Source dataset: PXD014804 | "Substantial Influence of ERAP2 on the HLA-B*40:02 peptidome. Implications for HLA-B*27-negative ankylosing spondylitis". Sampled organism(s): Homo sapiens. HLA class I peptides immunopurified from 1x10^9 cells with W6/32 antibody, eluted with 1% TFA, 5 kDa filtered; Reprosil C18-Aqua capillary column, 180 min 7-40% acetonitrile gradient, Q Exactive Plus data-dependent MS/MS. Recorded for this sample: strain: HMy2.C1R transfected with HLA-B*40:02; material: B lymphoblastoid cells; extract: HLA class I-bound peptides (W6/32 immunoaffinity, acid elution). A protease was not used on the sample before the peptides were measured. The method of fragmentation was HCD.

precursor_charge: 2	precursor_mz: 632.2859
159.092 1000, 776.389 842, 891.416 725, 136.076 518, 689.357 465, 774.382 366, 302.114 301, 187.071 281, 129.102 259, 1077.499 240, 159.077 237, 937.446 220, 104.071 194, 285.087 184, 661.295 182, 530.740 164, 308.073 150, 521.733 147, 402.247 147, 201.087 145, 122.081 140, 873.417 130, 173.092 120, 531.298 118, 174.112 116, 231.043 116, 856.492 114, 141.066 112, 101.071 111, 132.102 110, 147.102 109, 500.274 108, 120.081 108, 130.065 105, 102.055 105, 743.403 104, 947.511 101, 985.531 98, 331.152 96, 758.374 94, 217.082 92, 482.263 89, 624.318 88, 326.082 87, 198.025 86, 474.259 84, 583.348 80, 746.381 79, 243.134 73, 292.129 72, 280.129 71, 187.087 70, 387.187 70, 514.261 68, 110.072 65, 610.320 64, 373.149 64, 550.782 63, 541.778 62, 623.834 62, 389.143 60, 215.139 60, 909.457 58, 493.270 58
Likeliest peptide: GEWDSGTENRL (99%)
PTMs: none; Formula: C52H78N16O21; Theoretical neutral mass: 1262.5527 Da; Intensity explained: 46%; Bond coverage: 6 of 10; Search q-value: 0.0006; From protein: SH3 domain-containing protein 19 (SH3D19, Q5HYK7); Species: Homo sapiens; Precursor neutral mass: 1262.557 Da; Residues whose order the peaks leave open: G1-E2, G6-E8, N9-R10
Assigned peaks:
102.055  Imm-E
132.102  y1
159.077  a2
159.092  Imm-W
187.071  b2
302.114  int(WD)
373.149  b3
389.143  int(WDS)
402.247  y3
514.261  y4-NH3
530.740  y9-NH3^2+
689.357  y6
758.374  y7-H2O
776.389  y7
891.416  y8
1077.499  y9